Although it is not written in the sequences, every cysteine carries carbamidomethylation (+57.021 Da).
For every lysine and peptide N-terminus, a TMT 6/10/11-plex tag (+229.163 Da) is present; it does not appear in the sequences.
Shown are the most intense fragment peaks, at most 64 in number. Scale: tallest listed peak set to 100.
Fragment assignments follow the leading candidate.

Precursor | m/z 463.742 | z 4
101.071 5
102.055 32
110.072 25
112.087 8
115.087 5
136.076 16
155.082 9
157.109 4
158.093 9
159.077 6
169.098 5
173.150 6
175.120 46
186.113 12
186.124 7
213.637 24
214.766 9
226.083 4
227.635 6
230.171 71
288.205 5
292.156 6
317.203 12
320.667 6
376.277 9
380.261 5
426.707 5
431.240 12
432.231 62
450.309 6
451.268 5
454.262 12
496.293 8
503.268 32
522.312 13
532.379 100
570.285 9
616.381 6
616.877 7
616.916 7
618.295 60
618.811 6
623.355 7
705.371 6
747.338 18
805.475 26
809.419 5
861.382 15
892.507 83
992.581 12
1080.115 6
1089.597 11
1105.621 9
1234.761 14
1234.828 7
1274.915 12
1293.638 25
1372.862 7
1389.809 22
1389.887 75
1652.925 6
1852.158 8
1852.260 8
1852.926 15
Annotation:
* 102.055 = imm(E)
* 112.087 = imm(R-NH3)
* 157.109 = y1-H2O
* 158.093 = y1-NH3
* 159.077 = internal SA
* 175.120 = y1
* 230.171 = cleaved tag
* 317.203 = b1
* 432.231 = b2
* 496.293 = y7++
* 503.268 = b3
* 532.379 = y2
* 618.295 = b4
* 747.338 = b5
* 805.475 = y5
* 861.382 = b6
* 892.507 = y6
* 1105.621 = y8
Hits:
  SDADENVSASDKR	0.99
Mods: only the fixed ones
Chemical formula: C69[13C]8H128N20[15N]2O30
Calculated monoisotopic mass: 1850.9376 Da
Explained intensity: 55%
Bond coverage: 10 of 12
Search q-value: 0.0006
Organism: Homo sapiens
Neutral mass: 1850.939 Da
Order taken from the database: A9-D11

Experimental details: Sample species: Homo sapiens. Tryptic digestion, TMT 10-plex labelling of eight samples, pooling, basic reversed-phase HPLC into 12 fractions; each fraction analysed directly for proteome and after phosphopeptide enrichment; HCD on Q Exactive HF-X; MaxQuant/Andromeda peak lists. Experimental condition: strain: iPSC line with NKX2-1 GFP and SFTPC tdTomato reporters; material: iPSC-derived alveolar epithelial type 2 cells; genotype: doxycycline-inducible KRAS G12D in AAVS1; extract: whole proteome; tmt mix: doxycycline vs vehicle. For digestion, trypsin was used. Source instrument: Q Exactive HF-X. Note that fragments of known charge are reported as if singly charged.